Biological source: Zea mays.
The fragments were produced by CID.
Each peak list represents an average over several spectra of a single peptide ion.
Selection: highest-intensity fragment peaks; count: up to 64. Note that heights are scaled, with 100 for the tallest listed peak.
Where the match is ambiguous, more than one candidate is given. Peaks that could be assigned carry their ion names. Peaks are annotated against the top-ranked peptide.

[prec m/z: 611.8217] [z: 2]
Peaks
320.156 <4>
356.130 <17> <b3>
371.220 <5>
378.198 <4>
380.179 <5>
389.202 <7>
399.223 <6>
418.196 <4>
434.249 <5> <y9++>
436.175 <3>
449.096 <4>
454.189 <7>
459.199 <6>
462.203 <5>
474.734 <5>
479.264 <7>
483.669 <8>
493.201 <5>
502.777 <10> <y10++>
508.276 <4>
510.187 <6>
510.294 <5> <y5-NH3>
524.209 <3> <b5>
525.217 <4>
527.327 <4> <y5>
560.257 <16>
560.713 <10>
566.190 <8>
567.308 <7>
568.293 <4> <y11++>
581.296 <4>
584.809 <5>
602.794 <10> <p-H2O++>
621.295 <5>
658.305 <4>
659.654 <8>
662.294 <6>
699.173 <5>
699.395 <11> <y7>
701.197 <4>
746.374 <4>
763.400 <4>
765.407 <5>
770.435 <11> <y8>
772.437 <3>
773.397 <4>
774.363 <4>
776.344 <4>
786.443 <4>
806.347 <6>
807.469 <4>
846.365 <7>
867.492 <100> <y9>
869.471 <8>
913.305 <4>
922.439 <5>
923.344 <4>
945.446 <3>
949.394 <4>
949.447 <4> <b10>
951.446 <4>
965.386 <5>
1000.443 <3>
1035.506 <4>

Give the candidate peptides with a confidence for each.
SMHPATAGPVVR
Conf.: very strong

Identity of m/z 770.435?
The m/z 770.435 peak is y8, meaning the last 8 residues (ATAGPVVR), charge 1+.

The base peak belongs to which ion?
The annotation at m/z 867.492 is y9, which stands for the last 9 residues (PATAGPVVR), charge 1+.

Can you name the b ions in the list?
b3, b5 and b10.